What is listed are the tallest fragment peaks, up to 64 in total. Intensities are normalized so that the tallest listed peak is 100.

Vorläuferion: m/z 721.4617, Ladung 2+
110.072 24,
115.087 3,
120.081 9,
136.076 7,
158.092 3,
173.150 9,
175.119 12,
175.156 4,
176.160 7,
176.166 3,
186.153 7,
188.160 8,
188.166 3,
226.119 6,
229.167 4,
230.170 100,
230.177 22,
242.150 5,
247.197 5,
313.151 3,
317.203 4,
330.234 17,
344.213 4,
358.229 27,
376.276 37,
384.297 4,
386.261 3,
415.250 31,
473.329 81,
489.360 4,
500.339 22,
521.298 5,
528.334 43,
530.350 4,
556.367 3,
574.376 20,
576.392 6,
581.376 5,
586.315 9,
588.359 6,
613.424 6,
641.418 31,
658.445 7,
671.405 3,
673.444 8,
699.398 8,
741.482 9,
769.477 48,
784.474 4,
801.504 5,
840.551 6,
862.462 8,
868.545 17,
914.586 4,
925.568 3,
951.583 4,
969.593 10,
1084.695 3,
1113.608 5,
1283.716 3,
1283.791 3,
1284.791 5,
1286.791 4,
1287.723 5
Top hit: (tmt)-QGLLQVTPK(tmt)
Confidence in the match: firm, 99%
Theoretical neutral mass: 1440.9070 Da
Error: +1.3 ppm
Matched intensity: 69%
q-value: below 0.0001
Protein: Chloride anion exchanger (SLC26A3, P40879)
Protein positions: 584-592
Observed mass: 1440.909 Da
Peaks accounted for: 230.170 is cleaved tag, 242.150 is internal-LQ, 330.234 is a1, 358.229 is b1, 376.276 is y1, 415.250 is b2, 473.329 is y2, 500.339 is a3, 528.334 is b3, 556.367 is y3-H2O, 574.376 is y3, 613.424 is a4, 641.418 is b4, 673.444 is y4, 741.482 is a5, 769.477 is b5, 784.474 is y5-NH3, 801.504 is y5, 840.551 is a6, 868.545 is b6, 914.586 is y6, 951.583 is b7-H2O, 969.593 is b7, 1084.695 is y8
Likely interfering peptide: (tmt)-NNQLYPGESFAHSIK(tmt) [z=3] - 489.360 is y2, 576.392 is y3, 586.315 is b3, 699.398 is b4, 862.462 is b5

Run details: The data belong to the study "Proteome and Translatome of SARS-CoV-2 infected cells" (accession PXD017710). The specimen is from Homo sapiens. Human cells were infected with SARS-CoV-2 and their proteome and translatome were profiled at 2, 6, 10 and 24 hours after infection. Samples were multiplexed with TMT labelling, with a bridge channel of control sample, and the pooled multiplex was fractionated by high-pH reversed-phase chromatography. Conditions of this sample: run type: fraction series; material: cells; fraction: 7. The digesting enzyme was trypsin. The peptide ions were fragmented by HCD; the mass spectrometer was Q Exactive HF.